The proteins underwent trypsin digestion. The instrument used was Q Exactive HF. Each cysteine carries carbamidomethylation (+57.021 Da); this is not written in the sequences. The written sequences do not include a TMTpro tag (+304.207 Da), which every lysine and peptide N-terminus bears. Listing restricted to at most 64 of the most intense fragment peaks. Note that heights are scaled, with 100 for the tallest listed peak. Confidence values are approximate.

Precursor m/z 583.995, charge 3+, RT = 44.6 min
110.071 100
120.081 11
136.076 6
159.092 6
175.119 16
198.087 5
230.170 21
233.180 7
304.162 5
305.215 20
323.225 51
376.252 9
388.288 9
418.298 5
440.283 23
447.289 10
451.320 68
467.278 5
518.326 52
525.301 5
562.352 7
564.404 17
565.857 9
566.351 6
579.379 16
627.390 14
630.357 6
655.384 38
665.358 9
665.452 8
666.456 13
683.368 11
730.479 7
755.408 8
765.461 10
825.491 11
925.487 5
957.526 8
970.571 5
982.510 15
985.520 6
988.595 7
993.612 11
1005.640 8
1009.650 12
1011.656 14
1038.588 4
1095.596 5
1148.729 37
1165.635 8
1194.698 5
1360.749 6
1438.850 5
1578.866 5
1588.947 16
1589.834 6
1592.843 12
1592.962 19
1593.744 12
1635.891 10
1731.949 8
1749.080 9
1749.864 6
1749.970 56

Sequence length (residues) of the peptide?
Length: 10 residues.

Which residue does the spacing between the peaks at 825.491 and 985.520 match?
Gap of 160.029 observed, consistent with residue mass 160.031 for cysteine (C) with carbamidomethylation.

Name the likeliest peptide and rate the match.
AAAHLGCWQK
Reliability: 99%
Close rivals: none

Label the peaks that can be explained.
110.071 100 imm(H)
120.081 11 ?
136.076 6 ?
159.092 6 imm(W)
175.119 16 ?
198.087 5 ?
230.170 21 ?
233.180 7 ?
304.162 5 ?
305.215 20 intact tag
323.225 51 ?
376.252 9 b1
388.288 9 ?
418.298 5 ?
440.283 23 ?
447.289 10 b2
451.320 68 y1
467.278 5 ?
518.326 52 b3
525.301 5 ?
562.352 7 y2-NH3
564.404 17 ?
565.857 9 ?
566.351 6 ?
579.379 16 y2
627.390 14 a4
630.357 6 ?
655.384 38 b4
665.358 9 ?
665.452 8 ?
666.456 13 ?
683.368 11 ?
730.479 7 ?
755.408 8 ?
765.461 10 y3
825.491 11 b6
925.487 5 y4
957.526 8 a7
970.571 5 ?
982.510 15 y5
985.520 6 b7
988.595 7 ?
993.612 11 ?
1005.640 8 ?
1009.650 12 ?
1011.656 14 ?
1038.588 4 ?
1095.596 5 y6
1148.729 37 ?
1165.635 8 ?
1194.698 5 ?
1360.749 6 ?
1438.850 5 ?
1578.866 5 ?
1588.947 16 ?
1589.834 6 ?
1592.843 12 ?
1592.962 19 ?
1593.744 12 ?
1635.891 10 ?
1731.949 8 ?
1749.080 9 ?
1749.864 6 ?
1749.970 56 precursor

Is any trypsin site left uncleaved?
Missed cleavages: none.

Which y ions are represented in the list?
y1, y2, y3, y4, y5 and y6.

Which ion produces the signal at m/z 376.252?
m/z 376.252 = b1; the first residue (A), charge 1+.